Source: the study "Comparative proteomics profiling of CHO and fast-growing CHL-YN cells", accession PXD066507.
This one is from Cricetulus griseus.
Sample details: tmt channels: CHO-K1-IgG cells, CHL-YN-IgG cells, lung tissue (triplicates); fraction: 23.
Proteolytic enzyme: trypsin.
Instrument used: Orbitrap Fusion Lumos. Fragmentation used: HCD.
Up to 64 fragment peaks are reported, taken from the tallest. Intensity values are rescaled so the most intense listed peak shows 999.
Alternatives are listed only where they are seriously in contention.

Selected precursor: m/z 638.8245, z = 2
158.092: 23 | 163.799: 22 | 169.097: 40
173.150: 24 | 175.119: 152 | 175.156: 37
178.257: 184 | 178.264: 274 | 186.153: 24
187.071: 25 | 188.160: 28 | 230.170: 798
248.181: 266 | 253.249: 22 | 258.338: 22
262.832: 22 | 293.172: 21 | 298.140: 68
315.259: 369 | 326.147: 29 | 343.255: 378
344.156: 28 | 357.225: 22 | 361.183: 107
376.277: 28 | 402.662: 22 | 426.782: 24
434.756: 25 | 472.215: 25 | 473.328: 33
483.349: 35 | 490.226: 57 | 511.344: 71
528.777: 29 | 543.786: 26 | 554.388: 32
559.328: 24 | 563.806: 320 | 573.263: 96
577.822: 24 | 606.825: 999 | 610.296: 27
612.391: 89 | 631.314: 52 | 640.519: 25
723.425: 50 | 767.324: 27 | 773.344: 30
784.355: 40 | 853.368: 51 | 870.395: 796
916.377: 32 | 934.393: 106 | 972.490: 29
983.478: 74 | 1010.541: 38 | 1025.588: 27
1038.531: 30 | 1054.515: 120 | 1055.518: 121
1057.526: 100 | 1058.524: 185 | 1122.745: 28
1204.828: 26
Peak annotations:
y1-NH3	158.09
y1	175.12
intact tag	230.17
a1	315.26
b1	343.26
y3-NH3	344.16
y3	361.18
y4-H2O	472.22
a3	483.35
y4	490.23
b3	511.34
y5-CH4SO	573.26
precursor-CH4SO 2+	606.83
b5-CH4SO	723.43
y7-CH4SO	773.34
y8-CH4SO	870.40
y8-H2O	916.38
y8	934.39
b8-CH4SO	1038.53
Best candidate: [TMT6plex]-LPAEM[Oxidation]EGER
Match confidence: confident
Molecular formula: C50[13C]4H90N13[15N]O19S; Mass error: +1.0 ppm; Matched intensity: 60%; Bonds covered: 5 of 8; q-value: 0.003; Neutral mass: 1275.634 Da